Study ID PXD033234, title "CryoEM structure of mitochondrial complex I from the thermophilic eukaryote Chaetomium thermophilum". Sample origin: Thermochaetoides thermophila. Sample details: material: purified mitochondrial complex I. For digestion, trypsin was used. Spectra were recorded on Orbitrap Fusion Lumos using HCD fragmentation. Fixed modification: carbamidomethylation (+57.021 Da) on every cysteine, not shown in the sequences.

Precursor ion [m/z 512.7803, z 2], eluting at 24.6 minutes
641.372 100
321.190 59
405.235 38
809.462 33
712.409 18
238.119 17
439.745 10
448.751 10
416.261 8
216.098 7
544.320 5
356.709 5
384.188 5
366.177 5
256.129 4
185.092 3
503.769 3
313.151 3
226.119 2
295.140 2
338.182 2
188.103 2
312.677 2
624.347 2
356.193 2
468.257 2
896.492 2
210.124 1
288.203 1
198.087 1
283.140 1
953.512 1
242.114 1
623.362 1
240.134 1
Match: AGSPAPQGALR - almost certain
PTMs: none
Calculated mass: 1023.5461 Da
Error: -0.1 ppm
Species: Chaetomium thermophilum
Order not shown by the fragments: G8-A9, L10-R11
Fragment matches: 641.37: y6, 321.19: y6^2, 405.24: y8^2, 809.46: y8, 712.41: y7, 238.12: int. SPA-18, 439.75: y9-18^2, 448.75: y9^2, 416.26: y4, 216.10: b3, 544.32: y5, 356.71: y7^2, 384.19: b5, 366.18: b5-18, 256.13: int. SPA, 185.09: int. SP, 313.15: b4, 226.12: int. PQ, 295.14: b4-18, 188.10: a3, 312.68: y6-17^2, 624.35: y6-17, 356.19: a5, 468.26: y10-18^2, 896.49: y9, 288.20: y2, 198.09: b3-18, 283.14: int. PQG, 953.51: y10, 242.11: int. GSP